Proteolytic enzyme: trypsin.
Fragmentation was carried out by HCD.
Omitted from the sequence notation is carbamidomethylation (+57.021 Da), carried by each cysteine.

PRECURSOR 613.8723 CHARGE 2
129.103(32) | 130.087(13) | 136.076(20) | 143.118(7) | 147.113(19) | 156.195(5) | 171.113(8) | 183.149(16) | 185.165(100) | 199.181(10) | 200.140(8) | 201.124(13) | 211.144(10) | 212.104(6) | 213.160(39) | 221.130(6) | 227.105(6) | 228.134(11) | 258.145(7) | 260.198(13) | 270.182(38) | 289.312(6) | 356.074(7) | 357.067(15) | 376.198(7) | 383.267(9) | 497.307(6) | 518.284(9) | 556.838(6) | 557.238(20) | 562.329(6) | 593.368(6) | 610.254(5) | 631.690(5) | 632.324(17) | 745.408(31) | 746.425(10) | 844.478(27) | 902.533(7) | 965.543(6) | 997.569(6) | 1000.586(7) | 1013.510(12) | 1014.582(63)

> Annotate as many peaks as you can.
ion	m/z
y1 +K	147.11
y4 +IEE	518.28
y5 +N	632.32
y6 +L	745.41
y7 +V	844.48
y9 +GL	1014.58
b2 +IV	213.16
b3 +G	270.18
b4 +L	383.27
y1-H2O	129.10
y1-NH3	130.09
y2-H2O	258.15
y9-NH3	997.57
a2	185.17
internal-GL-CO	143.12
internal-GL	171.11
internal-LN-CO	200.14
internal-LN	228.13

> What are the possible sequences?
IVGLVLNIEEK, probability 99%

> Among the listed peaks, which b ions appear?
b2, b3 and b4.

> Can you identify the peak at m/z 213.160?
The annotation at m/z 213.160 is b2, which stands for the first 2 residues (IV), charge 1+.

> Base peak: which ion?
For m/z 185.165, the assignment is a2: the first 2 residues (IV), charge 1+, minus CO.

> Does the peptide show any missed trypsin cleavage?
None present.